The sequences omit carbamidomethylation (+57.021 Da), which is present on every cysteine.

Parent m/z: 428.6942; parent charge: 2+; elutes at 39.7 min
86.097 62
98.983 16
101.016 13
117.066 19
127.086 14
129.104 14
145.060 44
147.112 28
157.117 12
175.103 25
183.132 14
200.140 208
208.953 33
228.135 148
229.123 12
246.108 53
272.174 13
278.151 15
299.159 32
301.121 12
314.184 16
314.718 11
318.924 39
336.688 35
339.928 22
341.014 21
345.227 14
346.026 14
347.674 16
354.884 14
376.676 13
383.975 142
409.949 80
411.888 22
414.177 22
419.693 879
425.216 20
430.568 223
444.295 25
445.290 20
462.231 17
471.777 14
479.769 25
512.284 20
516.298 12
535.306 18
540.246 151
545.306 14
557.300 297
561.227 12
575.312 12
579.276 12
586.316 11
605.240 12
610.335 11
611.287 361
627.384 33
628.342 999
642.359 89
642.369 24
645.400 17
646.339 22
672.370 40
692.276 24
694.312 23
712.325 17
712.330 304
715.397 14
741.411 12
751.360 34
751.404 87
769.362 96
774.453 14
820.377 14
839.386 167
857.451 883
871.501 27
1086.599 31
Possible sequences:
1) SGTADFMK | 99%
Modified residues: none
Chemical formula: C36H57N9O13S
Calculated mass: 855.3797 Da
Mass error: -6.8 ppm
Bonds covered: 7 of 7
Source protein: Chaperone protein HtpG (htpG, Q3KFT8)
Order not shown by the fragments: none
Ions assigned: 147.112: y(1) | 278.151: y(2) | 425.216: y(3) | 540.246: y(4) | 611.287: y(5) | 712.330: y(6) | 769.362: y(7) | 145.060: b(2) | 246.108: b(3) | 694.312: y(6)-18 | 561.227: b(6)-18 | 692.276: b(7)-18 | 117.066: a(2) | 419.693: prec-18^2

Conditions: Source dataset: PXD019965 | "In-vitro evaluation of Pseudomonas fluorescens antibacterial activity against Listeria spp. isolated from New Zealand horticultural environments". The sample was taken from Pseudomonas fluorescens. The sample: material: cells; medium: BHI broth; time: 24 h growth; extract: whole-cell lysate, tryptic digest. The proteins were cleaved with trypsin. The experiment used TripleTOF 6600 as its mass spectrometer.